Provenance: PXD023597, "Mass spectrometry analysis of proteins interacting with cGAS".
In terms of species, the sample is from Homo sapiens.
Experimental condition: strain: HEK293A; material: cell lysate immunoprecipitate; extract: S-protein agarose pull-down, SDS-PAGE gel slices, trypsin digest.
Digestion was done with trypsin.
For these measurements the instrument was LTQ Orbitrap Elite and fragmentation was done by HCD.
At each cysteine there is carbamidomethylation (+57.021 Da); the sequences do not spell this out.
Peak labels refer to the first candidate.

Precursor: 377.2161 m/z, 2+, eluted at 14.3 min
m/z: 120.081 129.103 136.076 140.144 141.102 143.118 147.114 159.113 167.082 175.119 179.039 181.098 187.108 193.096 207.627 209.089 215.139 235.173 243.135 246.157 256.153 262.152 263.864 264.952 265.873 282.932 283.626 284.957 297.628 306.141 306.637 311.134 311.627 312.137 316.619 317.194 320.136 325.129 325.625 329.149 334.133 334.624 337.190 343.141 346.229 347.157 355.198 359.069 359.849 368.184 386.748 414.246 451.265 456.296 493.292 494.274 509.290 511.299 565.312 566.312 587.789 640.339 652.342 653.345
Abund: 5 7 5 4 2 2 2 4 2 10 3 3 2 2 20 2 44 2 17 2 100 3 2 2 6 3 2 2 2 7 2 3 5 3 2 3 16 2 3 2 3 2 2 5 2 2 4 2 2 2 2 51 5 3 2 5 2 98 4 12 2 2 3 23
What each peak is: 175.119: y1 +R, 246.157: y2 +A, 317.194: y3 +A, 414.246: y4 +P, 207.627: y4 2+, 511.299: y5 +P, 256.153: y5 2+, 640.339: y6 +E, 243.135: b2 +LE, 494.274: y5-NH3, 215.139: a2, 337.190: internal-PPAA
Top hit: LEPPAAR
Reliability: confident, 99%
Close rivals: nothing close
PTMs: none
Chemical formula: C33H56N10O10
Intensity explained: 65%
Bond coverage: 6 of 6
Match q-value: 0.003
From protein: Cyclic GMP-AMP synthase (CGAS, Q8N884)
Location: 105-111
Species: Homo sapiens
Neutral mass: 752.418 Da
Peptide ends: one end was not made by the enzyme
Residues whose order the peaks leave open: none